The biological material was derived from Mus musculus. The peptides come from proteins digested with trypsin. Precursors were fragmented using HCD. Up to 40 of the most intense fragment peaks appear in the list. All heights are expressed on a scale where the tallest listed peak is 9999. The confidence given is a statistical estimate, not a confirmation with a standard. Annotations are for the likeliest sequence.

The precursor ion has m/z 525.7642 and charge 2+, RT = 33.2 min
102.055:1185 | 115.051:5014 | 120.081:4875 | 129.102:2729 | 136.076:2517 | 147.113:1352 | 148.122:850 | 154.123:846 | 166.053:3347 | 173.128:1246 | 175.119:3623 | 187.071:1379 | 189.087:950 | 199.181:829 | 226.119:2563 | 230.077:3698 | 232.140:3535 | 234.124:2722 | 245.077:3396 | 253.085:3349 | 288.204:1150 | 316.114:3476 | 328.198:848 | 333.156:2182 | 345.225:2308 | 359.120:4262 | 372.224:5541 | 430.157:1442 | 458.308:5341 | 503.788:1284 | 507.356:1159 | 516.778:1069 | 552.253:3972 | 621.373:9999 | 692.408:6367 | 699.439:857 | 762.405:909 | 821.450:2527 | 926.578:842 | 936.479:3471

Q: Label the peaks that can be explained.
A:
m/z 175.119: y1
m/z 232.140: y2
m/z 345.225: y3
m/z 458.308: y4
m/z 621.373: y5
m/z 692.408: y6
m/z 821.450: y7
m/z 936.479: y8
m/z 115.051: b1
m/z 230.077: b2
m/z 359.120: b3
m/z 430.157: b4
m/z 328.198: y3-NH3
m/z 245.077: int DE
m/z 316.114: int DEA
m/z 102.055: Imm-E
m/z 136.076: Imm-Y

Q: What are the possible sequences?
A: [Carbamyl]-ADEAYLIGR
Match confidence: high, 90%
Other candidates: none in contention

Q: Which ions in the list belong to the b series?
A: b1, b2, b3 and b4.

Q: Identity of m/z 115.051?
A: Peak at m/z 115.051, assigned b1: the first residue (A), charge 1+.

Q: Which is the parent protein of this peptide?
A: Pyruvate carboxylase, mitochondrial (Pc, Q05920), residues 80 to 88; it is shared, with other genes numbering 1.